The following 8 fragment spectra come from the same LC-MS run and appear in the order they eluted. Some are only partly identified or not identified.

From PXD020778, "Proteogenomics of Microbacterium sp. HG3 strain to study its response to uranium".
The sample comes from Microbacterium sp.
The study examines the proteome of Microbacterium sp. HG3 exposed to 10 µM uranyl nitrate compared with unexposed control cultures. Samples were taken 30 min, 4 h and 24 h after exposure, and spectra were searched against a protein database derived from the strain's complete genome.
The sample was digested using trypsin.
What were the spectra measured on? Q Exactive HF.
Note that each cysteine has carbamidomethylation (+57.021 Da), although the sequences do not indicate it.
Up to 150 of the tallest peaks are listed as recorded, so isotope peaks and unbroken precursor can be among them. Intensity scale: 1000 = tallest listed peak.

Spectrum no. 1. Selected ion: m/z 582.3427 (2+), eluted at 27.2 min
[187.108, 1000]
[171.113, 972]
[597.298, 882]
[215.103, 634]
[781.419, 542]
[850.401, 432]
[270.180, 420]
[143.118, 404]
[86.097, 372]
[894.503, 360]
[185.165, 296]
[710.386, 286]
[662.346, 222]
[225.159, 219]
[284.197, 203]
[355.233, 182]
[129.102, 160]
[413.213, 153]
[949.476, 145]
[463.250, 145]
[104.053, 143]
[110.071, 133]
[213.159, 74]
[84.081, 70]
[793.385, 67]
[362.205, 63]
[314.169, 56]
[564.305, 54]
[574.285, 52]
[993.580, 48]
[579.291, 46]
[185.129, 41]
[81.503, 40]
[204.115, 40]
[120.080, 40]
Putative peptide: VAVIAIPSHEK
Certainty: 99%
Lower-ranked matches: n/a
Mods: none; Calculated mass: 1162.6710 Da; Precursor mass error: -0.1 ppm; Order not fixed by the main ion series: V1-A2, P7-S8, H9-K11
Assignments: 84.081 imm(K-NH3), 86.097 imm(L/I), 110.071 imm(H), 129.102 y1-H2O+, 143.118 a2+, 171.113 b2+, 185.129 internal IA, 185.165 internal VI-CO, 213.159 internal VI, 270.180 b3+, 284.197 internal AVI, 355.233 internal AVIA, 413.213 y3+, 579.291 y5-H2O+, 597.298 y5+, 710.386 y6+, 781.419 y7+, 894.503 y8+, 993.580 y9+
Probable second peptide in the scan: DVVGMAQTGTGK, 2+, precursor 582.29. Ions: 215.103 b2+, 314.169 b3+, 362.205 y4+, 463.250 y5+, 662.346 y7+, 793.385 y8+, 949.476 y10+

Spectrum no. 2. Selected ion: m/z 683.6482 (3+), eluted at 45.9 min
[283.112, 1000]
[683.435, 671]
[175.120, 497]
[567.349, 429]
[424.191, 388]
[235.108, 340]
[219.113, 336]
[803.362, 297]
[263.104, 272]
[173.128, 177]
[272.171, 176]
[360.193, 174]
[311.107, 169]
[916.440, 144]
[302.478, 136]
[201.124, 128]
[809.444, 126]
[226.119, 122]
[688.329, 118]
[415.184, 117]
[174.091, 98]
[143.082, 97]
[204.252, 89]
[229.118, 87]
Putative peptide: M[+15.9949]YIDLGEVAEDDDHRVR
Certainty: 90%
Lower-ranked matches: n/a
Mods: oxidation on M1; Calculated mass: 2047.9269 Da; Precursor mass error: -2.0 ppm; Order not fixed by the main ion series: M1-Y2, D4-D13, H14-V16
Assignments: 175.120 y1+, 201.124 internal ID-CO, 229.118 internal ID, 283.112 a2+, 311.107 b2+, 360.193 b3-CH4SO+, 415.184 internal DLGE, 424.191 b3+, 567.349 y4+

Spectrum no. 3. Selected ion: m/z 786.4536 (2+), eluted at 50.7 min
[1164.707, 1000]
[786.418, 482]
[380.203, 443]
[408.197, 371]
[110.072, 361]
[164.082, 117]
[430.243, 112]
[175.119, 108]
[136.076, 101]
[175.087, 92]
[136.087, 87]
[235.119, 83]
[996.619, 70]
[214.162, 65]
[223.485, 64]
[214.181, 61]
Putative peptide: AAAGHPAALLAVVPTGR
Certainty: 90%
Lower-ranked matches: n/a
Mods: none; Calculated mass: 1570.8944 Da; Precursor mass error: -1.1 ppm; Order not fixed by the main ion series: A1-H5, P6-A7, A8-V13, P14-G16
Assignments: 110.072 imm(H), 175.119 y1+, 235.119 internal HP, 380.203 a5+, 408.197 b5+, 430.243 y4+, 996.619 y10+, 1164.707 y12+

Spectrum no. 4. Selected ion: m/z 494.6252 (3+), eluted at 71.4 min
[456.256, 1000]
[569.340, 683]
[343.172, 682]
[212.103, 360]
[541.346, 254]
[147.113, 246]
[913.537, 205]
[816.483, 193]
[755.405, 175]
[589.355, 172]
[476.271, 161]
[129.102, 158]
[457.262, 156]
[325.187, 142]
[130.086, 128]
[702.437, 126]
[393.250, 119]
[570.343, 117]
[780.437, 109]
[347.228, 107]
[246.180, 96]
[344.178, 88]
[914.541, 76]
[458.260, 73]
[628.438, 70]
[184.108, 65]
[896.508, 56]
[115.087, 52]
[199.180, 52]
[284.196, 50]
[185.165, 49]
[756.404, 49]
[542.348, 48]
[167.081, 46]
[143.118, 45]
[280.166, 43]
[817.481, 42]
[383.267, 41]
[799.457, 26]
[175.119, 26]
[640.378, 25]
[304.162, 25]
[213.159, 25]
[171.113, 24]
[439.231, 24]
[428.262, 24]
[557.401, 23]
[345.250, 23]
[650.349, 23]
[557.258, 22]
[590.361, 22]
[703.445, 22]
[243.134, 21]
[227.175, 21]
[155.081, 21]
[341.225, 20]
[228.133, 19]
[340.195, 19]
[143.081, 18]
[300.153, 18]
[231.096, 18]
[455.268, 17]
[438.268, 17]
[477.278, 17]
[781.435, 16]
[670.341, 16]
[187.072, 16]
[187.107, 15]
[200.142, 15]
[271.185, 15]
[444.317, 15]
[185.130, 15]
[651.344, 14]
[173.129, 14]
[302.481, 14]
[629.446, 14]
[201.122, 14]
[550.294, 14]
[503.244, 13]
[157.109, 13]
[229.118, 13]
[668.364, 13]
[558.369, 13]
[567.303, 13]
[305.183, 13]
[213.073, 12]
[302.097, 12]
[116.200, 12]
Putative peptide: RADLIPNLIETVK
Certainty: 75%
Lower-ranked matches: RADLLPNLIETVK (prob. 15%)
Mass alone cannot separate the I and L versions.
Assignments under the best match: 129.102 y1-H2O+, 130.086 y1-NH3+, 147.113 y1+, 173.129 internal TV-CO, 184.108 internal PN-CO, 187.072 internal AD, 199.180 internal LI-CO, 201.122 internal TV, 212.103 internal PN, 227.175 internal LI, 228.133 internal NL, 229.118 internal DL, 231.096 internal ET, 243.134 internal IE, 246.180 y2+, 300.153 internal ADL, 325.187 b6-NH3++, 343.172 b3+, 344.178 b3+ isotope, 347.228 y3+, 428.262 a4+, 438.268 internal LIPN, 439.231 b4-NH3+, 456.256 b4+, 457.262 internal LIET, 458.260 y4-H2O+, 476.271 y4+, 477.278 y4+ isotope, 541.346 a5+, 542.348 a5+ isotope, 569.340 b5+, 570.343 b5+ isotope, 589.355 y5+, 590.361 y5+ isotope, 668.364 internal PNLIET, 702.437 y6+, 703.445 y6+ isotope, 780.437 b7+, 781.435 b7+ isotope, 799.457 y7-NH3+, 816.483 y7+, 817.481 y7+ isotope, 896.508 y8-NH3+, 913.537 y8+, 914.541 y8+ isotope

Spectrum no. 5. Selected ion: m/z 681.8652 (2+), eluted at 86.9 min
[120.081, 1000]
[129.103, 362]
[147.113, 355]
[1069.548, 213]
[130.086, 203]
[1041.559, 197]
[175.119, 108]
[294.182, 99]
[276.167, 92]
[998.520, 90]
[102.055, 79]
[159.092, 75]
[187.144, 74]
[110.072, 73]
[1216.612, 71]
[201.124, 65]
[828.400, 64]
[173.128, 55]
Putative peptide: FRFETFLGAFK
Certainty: 90%
Lower-ranked matches: n/a
Mods: none; Calculated mass: 1361.7132 Da; Precursor mass error: +1.9 ppm; Order not fixed by the main ion series: F1-F6, L7-G8
Assignments: 102.055 imm(E), 120.081 imm(F), 129.103 y1-H2O+, 130.086 y1-NH3+, 147.113 y1+, 294.182 y2+, 828.400 b6+, 998.520 b8+, 1041.559 a9+, 1069.548 b9+, 1216.612 b10+

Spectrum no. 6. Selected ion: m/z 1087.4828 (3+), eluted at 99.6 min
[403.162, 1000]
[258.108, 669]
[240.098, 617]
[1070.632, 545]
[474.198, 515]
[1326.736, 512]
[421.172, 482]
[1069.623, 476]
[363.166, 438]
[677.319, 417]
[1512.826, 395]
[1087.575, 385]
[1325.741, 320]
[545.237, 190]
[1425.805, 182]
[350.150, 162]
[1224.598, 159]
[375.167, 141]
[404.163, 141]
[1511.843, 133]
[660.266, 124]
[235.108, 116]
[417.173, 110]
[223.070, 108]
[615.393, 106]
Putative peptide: EQYAADITYGTNNEFGFDYLRDNMAWR
Certainty: 60%
Lower-ranked matches: n/a
Assignments: 235.108 internal YA, 240.098 b2-H2O+, 258.108 b2+, 403.162 b3-H2O+, 404.163 b3-H2O+ isotope, 421.172 b3+, 474.198 b4-H2O+, 545.237 b5-H2O+, 660.266 b6-H2O+, 677.319 y5+, 1224.598 y9+
Probable second peptide in the scan: AQYWLSVGAQPTEQVAAILK, 2+, precursor 1087.09. Ions: 363.166 b3+, 1069.623 y10+, 1325.741 y13+, 1511.843 y15+

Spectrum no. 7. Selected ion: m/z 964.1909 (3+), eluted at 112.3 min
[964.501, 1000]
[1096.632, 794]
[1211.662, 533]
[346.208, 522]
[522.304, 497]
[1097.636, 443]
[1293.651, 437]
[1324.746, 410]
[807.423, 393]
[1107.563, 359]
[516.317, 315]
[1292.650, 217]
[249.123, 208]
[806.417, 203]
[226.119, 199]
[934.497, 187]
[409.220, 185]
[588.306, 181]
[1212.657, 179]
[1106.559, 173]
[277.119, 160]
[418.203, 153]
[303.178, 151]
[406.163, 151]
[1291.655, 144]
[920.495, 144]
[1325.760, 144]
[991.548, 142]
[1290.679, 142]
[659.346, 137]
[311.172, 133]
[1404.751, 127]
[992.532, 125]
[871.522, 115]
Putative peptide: SIHALPVSEIENLYLDPQLLEAVAQK
Certainty: 90%
Lower-ranked matches: n/a
Mods: none; Calculated mass: 2889.5488 Da; Precursor mass error: +0.7 ppm; Order not fixed by the main ion series: S1-A4, P6-E9, I10-N12, L13-Y14, P17-Q18, L19-E21, A22-V23, A24-K26
Assignments: 226.119 internal PQ, 346.208 y3+, 409.220 b4+, 516.317 y5+, 522.304 b5+, 871.522 y8+, 934.497 b9+, 1096.632 y10+, 1097.636 y10+ isotope, 1211.662 y11+, 1212.657 y11+ isotope, 1290.679 b12+, 1324.746 y12+, 1325.760 y12+ isotope
Probable second peptide in the scan: FEETQWDAIFAGLDAGR, 2+, precursor 963.45. Ions: 277.119 b2+, 303.178 y3+, 406.163 b3+, 418.203 y4+, 588.306 y6+, 659.346 y7+, 806.417 y8+

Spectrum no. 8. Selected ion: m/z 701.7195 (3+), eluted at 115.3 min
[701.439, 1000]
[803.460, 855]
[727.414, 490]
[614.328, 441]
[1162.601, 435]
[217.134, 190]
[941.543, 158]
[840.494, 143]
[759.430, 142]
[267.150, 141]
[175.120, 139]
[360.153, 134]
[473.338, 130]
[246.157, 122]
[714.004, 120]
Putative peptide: RVDTAAILTPFDPVVWFR
Certainty: 90%
Lower-ranked matches: n/a
Mods: none; Calculated mass: 2102.1313 Da; Precursor mass error: +2.6 ppm; Order not fixed by the main ion series: R1-A6, P10-D12, P13-F17
Assignments: 175.120 y1+, 614.328 b6+, 727.414 b7+, 803.460 y6+, 840.494 b8+, 941.543 b9+, 1162.601 y9+